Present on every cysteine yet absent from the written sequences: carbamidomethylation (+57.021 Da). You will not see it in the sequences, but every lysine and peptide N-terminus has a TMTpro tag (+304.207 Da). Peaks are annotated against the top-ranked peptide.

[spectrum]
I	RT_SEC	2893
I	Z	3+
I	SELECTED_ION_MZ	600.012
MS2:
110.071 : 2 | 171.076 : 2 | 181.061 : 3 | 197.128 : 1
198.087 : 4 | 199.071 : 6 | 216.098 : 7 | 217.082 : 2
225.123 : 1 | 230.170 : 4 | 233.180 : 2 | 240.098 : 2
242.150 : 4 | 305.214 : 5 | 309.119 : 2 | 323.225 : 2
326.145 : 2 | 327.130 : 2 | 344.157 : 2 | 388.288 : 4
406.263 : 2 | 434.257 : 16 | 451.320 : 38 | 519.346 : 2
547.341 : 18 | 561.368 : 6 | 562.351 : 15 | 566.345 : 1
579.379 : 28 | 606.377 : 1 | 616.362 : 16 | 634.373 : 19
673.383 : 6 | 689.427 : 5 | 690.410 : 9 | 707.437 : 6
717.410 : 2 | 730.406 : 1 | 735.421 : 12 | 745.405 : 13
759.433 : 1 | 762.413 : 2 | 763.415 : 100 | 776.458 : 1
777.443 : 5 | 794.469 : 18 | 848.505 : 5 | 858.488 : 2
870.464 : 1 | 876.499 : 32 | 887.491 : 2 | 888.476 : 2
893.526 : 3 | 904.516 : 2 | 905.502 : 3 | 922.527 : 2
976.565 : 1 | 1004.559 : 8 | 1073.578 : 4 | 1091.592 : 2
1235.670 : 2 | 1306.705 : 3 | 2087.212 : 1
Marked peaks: 451.320 (y1 +K), 579.379 (y2 +Q), 707.437 (y3 +Q), 794.469 (y4 +S), 922.527 (y5 +Q), 434.257 (b1 +E), 547.341 (b2 +I), 634.373 (b3 +S), 763.415 (b4 +E), 876.499 (b5 +L), 1004.559 (b6 +Q), 1091.592 (b7 +S), 561.368 (y2-H2O), 562.351 (y2-NH3), 689.427 (y3-H2O), 690.410 (y3-NH3), 776.458 (y4-H2O), 777.443 (y4-NH3), 904.516 (y5-H2O), 905.502 (y5-NH3), 616.362 (b3-H2O), 745.405 (b4-H2O), 858.488 (b5-H2O), 1073.578 (b7-H2O), 406.263 (a1), 519.346 (a2), 606.377 (a3), 735.421 (a4), 848.505 (a5), 976.565 (a6), 198.087 (internal-QS-H2O), 199.071 (internal-SE-H2O), 216.098 (internal-QS), 217.082 (internal-SE), 242.150 (internal-LQ), 326.145 (internal-QSQ-H2O), 344.157 (internal-QSQ), 305.214 (cleaved tag)
Sequence: EISELQSQQK
Chance of being right: 99%
PTMs: only the fixed ones
Chemical formula: C65[13C]14H134N16[15N]4O26
Calculated monoisotopic mass: 1797.0129 Da
Bonds covered: 9 of 9
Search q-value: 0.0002
Observed mass: 1797.014 Da

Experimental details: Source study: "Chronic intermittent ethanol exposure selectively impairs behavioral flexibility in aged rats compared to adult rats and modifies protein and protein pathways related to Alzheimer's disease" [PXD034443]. organism=Rattus norvegicus. The sample: material: hippocampus; time: young adult (8 weeks old at start); tmt mix: ethanol gavage and water gavage rats; fraction: 21. Digestion was done with trypsin. The instrument was Q Exactive HF.